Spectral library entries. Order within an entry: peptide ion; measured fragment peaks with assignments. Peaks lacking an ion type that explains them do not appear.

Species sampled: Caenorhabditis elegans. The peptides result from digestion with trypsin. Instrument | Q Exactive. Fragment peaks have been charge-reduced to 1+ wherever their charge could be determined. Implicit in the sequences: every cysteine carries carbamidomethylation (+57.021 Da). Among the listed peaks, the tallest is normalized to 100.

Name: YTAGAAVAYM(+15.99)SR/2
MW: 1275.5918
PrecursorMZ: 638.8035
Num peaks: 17
175.1184 20 y1
200.1031 20 int. AGA
237.1227 65 a2
247.1073 57 b2-H2O
265.1202 16 b2
271.1395 21 int. AGAA
572.2473 30 y4
579.2896 18 y5-CH4SO
643.2835 100 y5
678.3591 40 y6-CH4SO
742.3535 48 y6
749.3959 33 y7-CH4SO
813.3925 13 y7
877.4517 41 y9-CH4SO
941.4568 56 y9
948.4886 89 y10-CH4SO
1012.4796 19 y10
Probability: 0.99

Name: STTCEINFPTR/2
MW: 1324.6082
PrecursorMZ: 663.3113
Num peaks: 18
158.0920 6 y1-NH3
161.0918 15 a2
171.0760 13 b2-H2O
175.1182 23 y1
189.0865 28 b2
262.0845 14 int. TC
272.1202 26 b3-H2O
290.0793 10 int. CE
373.2182 89 y3
391.1269 5 int. TCE
503.2560 28 y4-NH3
520.2866 25 y4
560.7613 6 y9-NH3^2
634.3298 100 y5
747.4103 82 y6
876.4517 83 y7
1036.4889 85 y8
1137.5341 77 y9
Probability: 0.99